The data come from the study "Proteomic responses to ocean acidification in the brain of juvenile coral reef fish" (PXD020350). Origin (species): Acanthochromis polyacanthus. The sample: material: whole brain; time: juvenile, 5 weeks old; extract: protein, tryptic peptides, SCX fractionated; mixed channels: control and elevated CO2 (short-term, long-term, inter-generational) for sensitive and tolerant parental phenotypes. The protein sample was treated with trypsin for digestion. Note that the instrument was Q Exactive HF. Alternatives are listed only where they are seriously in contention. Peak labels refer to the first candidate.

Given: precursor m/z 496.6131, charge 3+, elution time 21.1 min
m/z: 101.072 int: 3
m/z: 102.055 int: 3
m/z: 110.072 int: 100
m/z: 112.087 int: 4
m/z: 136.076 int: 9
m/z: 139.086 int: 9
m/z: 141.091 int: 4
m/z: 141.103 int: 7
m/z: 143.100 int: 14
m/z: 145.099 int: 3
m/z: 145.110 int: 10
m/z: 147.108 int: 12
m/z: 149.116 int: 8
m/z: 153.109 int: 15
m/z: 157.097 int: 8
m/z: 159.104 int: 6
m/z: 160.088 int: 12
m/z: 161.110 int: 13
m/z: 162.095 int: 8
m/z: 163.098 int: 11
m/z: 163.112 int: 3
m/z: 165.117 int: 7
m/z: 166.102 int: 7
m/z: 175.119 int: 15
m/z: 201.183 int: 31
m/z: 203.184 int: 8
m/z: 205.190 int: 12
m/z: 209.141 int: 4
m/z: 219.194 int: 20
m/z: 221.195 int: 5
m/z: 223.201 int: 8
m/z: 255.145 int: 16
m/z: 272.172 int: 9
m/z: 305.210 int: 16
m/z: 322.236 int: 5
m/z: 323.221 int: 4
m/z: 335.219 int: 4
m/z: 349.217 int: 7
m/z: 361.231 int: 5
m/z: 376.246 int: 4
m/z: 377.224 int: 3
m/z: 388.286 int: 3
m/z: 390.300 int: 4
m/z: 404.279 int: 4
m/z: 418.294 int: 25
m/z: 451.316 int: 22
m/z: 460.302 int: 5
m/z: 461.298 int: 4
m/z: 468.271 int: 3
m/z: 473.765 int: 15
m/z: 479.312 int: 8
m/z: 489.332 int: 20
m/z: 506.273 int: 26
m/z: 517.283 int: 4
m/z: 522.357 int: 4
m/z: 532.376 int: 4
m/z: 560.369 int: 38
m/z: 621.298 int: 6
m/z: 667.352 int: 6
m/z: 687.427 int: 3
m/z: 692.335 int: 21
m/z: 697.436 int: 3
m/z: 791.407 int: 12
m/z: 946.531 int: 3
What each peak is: 175.119 [y1], 272.172 [y2], 506.273 [y4], 621.298 [y5], 692.335 [y6], 791.407 [y7], 418.294 [b1], 489.332 [b2], 560.369 [b3], 697.436 [b4], 349.217 [b4^2], 255.145 [y2-NH3], 390.300 [a1], 532.376 [a3], 110.072 [imm(H)], 112.087 [imm(R-NH3)], 305.210 [whole tag]
Plausible peptides: {"(itraq8)-IAAHVADFSPR": "high, 99%"}
Calculated mass: 1486.8199 Da; Share of listed intensity explained: 47%; Residues the ladder does not order: F8-S9